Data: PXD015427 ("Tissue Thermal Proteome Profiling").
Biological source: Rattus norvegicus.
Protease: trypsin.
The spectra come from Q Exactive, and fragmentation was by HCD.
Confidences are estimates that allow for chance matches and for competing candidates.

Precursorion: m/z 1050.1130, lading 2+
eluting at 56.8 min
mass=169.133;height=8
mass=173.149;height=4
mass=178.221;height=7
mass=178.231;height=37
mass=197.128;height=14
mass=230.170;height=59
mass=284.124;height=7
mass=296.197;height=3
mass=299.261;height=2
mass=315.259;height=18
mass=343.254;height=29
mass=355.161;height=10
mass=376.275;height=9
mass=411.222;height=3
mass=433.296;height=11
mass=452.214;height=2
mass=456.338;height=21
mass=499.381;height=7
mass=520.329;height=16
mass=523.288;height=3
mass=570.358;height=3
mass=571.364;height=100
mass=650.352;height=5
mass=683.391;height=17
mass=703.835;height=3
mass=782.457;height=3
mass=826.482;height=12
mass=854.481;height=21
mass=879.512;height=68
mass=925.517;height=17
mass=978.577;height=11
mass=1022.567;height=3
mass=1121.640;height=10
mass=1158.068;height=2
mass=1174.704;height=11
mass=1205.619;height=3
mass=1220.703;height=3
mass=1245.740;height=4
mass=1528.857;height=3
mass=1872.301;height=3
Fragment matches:
376.275,y1 +K[+229.1629]
433.296,y2 +G
520.329,y3 +S
683.391,y4 +Y
782.457,y5 +V
879.512,y6 +P
978.577,y7 +V
1174.704,y9 +PV
1245.740,y10 +A
1528.857,y13 +PGE
343.254,b1 +[+229.1629]-L
456.338,b2 +L
571.364,b3 +D
854.481,b6 +PGE
925.517,b7 +A
1022.567,b8 +P
1121.640,b9 +V
1220.703,b10 +V
315.259,a1
826.482,a6
169.133,int(PV-CO)
197.128,int(PV)
284.124,int(PGE)
296.197,int(PVV)
355.161,int(PGEA)
452.214,int(PGEAP)
230.170,tag ion
First choice: [+229.1629]-LLDPGEAPVVPVYSGK[+229.1629] - 99%
Chemical formula: C92[13C]8H161N19[15N]2O27
Calculated monoisotopic mass: 2098.2080 Da
Bond coverage: 13 of 15
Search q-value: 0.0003